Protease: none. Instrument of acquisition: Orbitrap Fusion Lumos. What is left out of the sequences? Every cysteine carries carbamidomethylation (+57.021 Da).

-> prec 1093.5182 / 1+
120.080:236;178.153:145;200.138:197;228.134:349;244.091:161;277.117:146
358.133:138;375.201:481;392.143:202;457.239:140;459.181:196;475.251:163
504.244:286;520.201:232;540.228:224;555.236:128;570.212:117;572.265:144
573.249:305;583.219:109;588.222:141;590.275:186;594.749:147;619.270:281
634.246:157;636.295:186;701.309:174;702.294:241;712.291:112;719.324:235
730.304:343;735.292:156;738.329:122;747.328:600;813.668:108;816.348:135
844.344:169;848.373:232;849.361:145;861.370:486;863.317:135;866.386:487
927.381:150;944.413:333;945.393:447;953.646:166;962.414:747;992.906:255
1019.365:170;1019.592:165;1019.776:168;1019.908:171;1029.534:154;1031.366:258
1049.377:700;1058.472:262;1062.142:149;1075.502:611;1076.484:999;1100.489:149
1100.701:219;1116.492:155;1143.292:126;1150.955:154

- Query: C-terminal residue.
  Leucine or isoleucine (L/I)

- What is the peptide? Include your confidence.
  {"NLFEDQNTL": "99%"}

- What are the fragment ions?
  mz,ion
1076.484,precursor-NH3+
962.414,b8+
1075.502,precursor-H2O+
747.328,b6+
866.386,y7+
861.370,b7+
375.201,b3+
945.393,b8-NH3+
228.134,b2+
730.304,b6-NH3+
944.413,b8-H2O+
573.249,y5-NH3+
504.244,b4+
619.270,b5+
702.294,y6-NH3+
120.080,immonium F
719.324,y6+
520.201,int(FEDQ)
848.373,y7-H2O+
392.143,int(FED)
200.138,a2+
459.181,int(DQNT)
590.275,y5+
701.309,y6-H2O+
844.344,b7-NH3+
475.251,y4+
244.091,int(DQ)
277.117,int(FE)
849.361,y7-NH3+
572.265,y5-H2O+
457.239,y4-H2O+
358.133,int(DQN)

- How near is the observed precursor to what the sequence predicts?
  The deviation from the calculated m/z of 1093.5160 is +2.0 ppm.

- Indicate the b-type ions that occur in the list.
  b2, b3, b4, b5, b6, b7 and b8.